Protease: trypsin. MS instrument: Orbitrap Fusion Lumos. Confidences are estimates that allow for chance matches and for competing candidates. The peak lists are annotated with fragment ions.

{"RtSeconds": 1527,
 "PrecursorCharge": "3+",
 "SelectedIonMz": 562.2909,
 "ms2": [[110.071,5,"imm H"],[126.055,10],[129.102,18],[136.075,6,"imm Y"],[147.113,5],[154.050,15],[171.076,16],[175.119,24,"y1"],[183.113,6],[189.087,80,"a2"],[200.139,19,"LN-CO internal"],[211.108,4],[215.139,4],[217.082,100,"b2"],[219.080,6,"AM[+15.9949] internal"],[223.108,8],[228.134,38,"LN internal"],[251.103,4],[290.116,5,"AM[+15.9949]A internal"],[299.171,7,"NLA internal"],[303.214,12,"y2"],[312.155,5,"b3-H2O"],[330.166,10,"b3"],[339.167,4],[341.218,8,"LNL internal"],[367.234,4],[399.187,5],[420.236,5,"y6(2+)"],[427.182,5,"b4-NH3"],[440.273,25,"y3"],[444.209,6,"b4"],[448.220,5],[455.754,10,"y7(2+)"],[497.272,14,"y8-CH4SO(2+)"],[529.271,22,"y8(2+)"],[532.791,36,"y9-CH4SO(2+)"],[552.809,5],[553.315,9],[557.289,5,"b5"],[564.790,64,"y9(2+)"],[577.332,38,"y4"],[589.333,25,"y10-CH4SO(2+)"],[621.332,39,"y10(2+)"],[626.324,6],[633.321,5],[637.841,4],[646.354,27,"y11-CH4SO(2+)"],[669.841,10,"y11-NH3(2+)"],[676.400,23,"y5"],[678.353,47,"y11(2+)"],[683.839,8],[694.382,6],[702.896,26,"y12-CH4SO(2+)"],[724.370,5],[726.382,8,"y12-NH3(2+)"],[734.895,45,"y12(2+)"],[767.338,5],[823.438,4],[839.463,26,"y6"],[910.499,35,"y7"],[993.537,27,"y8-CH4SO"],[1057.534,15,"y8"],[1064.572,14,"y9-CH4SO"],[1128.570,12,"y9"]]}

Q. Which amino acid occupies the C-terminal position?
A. R (arginine).

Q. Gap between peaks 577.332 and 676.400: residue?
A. A gap of 99.068 fits valine (V), residue mass 99.068.

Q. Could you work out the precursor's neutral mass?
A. In daltons, 1683.851, from (m/z − 1.00728) × 3.

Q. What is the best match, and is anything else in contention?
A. {"SELNLAM[+15.9949]AYVHHKR": 0.99}

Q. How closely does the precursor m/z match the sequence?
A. Taking 562.2911 as the calculated m/z, the error equals -0.4 ppm.